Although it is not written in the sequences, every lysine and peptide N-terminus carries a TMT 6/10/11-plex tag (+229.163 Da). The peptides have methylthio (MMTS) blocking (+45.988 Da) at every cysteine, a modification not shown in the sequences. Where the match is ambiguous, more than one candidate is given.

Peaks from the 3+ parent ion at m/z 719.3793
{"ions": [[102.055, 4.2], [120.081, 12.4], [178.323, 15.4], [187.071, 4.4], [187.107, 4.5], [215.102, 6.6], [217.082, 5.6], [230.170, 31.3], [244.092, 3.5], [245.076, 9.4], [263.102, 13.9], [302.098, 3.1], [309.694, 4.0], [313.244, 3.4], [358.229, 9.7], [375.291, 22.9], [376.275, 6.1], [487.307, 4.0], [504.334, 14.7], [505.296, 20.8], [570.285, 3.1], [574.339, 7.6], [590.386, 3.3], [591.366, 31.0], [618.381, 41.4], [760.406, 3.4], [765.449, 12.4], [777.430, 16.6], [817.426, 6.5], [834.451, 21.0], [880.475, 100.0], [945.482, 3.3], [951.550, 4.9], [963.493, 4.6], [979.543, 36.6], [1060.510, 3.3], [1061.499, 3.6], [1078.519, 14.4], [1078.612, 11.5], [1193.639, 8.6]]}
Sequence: QFIFDVVNEGGESEK (prob. 99%)
Chemical formula: C91[13C]8H152N20[15N]2O31
Explained intensity: 70%
Cleavages seen: 8 of 14
Protein match: Ryanodine receptor 1 (Ryr1, E9PZQ0)
Position in protein: 4219-4233
Order taken from the database: N8-E14
Ions assigned: 102.055 [imm E], 120.081 [imm F], 187.071 [internal-EG], 187.107 [internal-DV-CO], 215.102 [internal-DV], 217.082 [internal-ES], 230.170 [whole tag], 244.092 [internal-NE], 263.102 [internal-FD], 358.229 [b1], 376.275 [y1], 487.307 [y2-H2O], 505.296 [b2], 574.339 [y3-H2O], 590.386 [a3], 618.381 [b3], 760.406 [y5-H2O], 765.449 [b4], 817.426 [y6-H2O], 880.475 [b5], 951.550 [a6], 979.543 [b6], 1060.510 [y8-H2O], 1061.499 [y8-NH3], 1078.519 [y8], 1078.612 [b7]

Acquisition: The origin of the sample is Mus musculus. Sample details: strain: C57BL/6J; material: quadriceps muscle; extract: TiO2 phosphopeptide enrichment (acetyl-lysine flow-through); sex: female; mixed groups: young, aged, aged + Corylin, pooled reference. Protease: trypsin. What were the spectra measured on? Orbitrap Fusion Lumos.